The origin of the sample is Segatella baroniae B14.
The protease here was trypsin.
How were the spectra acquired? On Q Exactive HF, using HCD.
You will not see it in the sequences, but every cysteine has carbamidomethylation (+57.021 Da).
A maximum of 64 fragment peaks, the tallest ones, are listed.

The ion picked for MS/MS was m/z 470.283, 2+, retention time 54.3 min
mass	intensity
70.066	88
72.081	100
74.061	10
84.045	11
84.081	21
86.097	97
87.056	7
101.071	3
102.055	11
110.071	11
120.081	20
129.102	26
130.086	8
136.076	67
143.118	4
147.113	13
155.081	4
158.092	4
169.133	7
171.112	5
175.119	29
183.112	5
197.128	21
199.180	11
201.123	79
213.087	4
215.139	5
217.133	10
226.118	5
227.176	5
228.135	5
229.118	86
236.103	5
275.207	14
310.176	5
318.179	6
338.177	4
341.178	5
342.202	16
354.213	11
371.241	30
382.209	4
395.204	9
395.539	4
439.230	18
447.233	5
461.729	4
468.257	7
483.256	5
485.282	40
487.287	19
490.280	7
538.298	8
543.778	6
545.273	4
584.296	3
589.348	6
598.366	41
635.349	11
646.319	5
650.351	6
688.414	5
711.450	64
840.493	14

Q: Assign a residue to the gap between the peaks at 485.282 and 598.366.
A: The gap amounts to 113.084; the matching residue is leucine or isoleucine (L/I) at residue mass 113.084.

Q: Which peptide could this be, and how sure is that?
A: VELLNPVR - almost certain, 99%

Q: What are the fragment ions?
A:
- y1, 175.119
- y3, 371.241
- y4, 485.282
- y5, 598.366
- y6, 711.450
- y7, 840.493
- b2, 229.118
- b3, 342.202
- y1-17, 158.092
- y3-17, 354.213
- y4-17, 468.257
- a2, 201.123
- internal PV-28, 169.133
- internal PV, 197.128
- internal LL-28, 199.180
- internal LL, 227.176
- internal LN, 228.135
- imm(P), 70.066
- imm(V), 72.081
- imm(E-18), 84.045
- imm(L/I), 86.097
- imm(N), 87.056
- imm(E), 102.055
Likely interfering peptide: TPGLNYLYPDKK (3+), giving y1 147.113, y2 275.207, b5 483.256, y4 487.287, b6 646.319, y5 650.351